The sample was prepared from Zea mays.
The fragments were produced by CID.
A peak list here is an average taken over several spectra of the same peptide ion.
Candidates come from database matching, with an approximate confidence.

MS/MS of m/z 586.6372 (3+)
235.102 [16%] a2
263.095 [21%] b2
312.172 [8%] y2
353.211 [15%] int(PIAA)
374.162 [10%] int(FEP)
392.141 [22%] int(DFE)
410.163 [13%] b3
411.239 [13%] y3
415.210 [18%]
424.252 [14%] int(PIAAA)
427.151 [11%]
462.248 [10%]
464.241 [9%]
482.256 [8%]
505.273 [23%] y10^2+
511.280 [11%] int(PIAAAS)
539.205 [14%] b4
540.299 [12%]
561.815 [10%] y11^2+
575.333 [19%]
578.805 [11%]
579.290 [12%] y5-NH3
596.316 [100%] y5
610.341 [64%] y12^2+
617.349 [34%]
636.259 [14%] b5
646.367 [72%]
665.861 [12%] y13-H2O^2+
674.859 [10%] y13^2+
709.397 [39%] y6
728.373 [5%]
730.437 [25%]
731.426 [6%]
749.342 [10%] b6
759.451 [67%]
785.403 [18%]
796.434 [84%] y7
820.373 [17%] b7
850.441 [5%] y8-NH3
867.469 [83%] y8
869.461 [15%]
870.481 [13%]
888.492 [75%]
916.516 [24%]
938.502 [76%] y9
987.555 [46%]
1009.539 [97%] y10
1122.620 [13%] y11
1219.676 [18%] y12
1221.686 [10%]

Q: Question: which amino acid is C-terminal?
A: R (arginine).

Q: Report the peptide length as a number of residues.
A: 16 amino acid residues.

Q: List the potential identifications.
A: {"FDFEPIAAASLGQVHR": "firm, 99%"}

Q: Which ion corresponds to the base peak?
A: m/z 596.316 is identified as y5, representing the last 5 residues (GQVHR), charge 1+.

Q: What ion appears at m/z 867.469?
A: That peak, m/z 867.469, is y8: the last 8 residues (ASLGQVHR), charge 1+.

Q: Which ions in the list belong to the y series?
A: y2, y3, y5, y6, y7, y8, y9, y10, y11, y12 and y13.

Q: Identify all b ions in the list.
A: b2, b3, b4, b5, b6 and b7.